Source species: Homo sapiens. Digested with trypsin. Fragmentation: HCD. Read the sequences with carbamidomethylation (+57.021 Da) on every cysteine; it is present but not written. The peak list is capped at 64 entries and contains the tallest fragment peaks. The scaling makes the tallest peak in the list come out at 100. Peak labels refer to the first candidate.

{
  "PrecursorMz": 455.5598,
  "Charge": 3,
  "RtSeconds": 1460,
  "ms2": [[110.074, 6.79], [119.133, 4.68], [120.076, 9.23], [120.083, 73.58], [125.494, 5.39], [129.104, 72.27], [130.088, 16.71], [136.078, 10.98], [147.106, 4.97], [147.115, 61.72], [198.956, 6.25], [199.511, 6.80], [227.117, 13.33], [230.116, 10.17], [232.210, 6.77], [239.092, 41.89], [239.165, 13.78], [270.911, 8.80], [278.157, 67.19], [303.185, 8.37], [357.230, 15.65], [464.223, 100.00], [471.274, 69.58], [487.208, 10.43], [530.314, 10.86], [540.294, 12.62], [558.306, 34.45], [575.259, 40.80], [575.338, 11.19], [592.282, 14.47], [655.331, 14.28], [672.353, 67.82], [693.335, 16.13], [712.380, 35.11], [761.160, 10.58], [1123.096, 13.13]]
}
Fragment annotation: y1 +K = 147.115, y2 +M = 278.157, y4 +GE = 464.223, y5 +Q = 592.282, y6 +T = 693.335, b3 +SRL = 357.230, b4 +N = 471.274, b5 +S = 558.306, b6 +N = 672.353, y1-H2O = 129.104, y1-NH3 = 130.088, y5-NH3 = 575.259, b2-NH3 = 227.117, b5-H2O = 540.294, b6-NH3 = 655.331, a5 = 530.314, internal TQ = 230.116
Proposed peptide: SRLNSNTQGEMK - 0.99
PTMs: none; Precursor mass error: +4.5 ppm; Share of listed intensity explained: 69%; Bonds covered: 8 of 11; Protein match: Urokinase-type plasminogen activator (PLAU, P00749); Residues: 242-253; Protein's organism: Homo sapiens; Precursor neutral mass: 1363.658 Da